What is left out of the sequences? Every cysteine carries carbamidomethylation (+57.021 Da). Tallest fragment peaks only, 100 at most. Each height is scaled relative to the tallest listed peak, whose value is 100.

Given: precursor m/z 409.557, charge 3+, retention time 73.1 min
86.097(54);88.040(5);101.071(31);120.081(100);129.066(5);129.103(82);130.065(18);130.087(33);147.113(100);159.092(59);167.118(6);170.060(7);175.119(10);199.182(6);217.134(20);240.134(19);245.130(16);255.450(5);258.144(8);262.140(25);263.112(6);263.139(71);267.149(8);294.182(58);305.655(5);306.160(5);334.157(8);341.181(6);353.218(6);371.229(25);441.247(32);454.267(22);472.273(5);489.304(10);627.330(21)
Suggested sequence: KELTQWFFK - almost certain
Theoretical neutral mass: 1225.6495 Da; Cleavages seen: 7 of 8; Protein: Leucine--tRNA ligase (leuS, A1B5Q5); Position in protein: 183-191; Residues whose order the peaks leave open: K1-E2
What each peak is:
120.081: imm(F)
147.113: y1
129.103: y1-H2O
159.092: imm(W)
294.182: y2
86.097: imm(L/I)
130.087: y1-NH3
441.247: y3
101.071: imm(Q)
371.229: b3
454.267: b4-H2O
627.330: y4
240.134: b2-H2O
258.144: b2
334.157: internal WF
353.218: b3-H2O
472.273: b4
306.160: internal WF-CO
305.655: y4-NH3^2

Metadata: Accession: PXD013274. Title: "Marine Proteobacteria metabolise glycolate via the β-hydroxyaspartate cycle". In terms of species, the sample is from Paracoccus denitrificans PD1222. Sample conditions: strain: PD1222; material: cells; time: mid-exponential phase; extract: SDS lysate, tryptic peptides (SP3). The protein sample was treated with trypsin for digestion. The mass spectrometer was Q Exactive.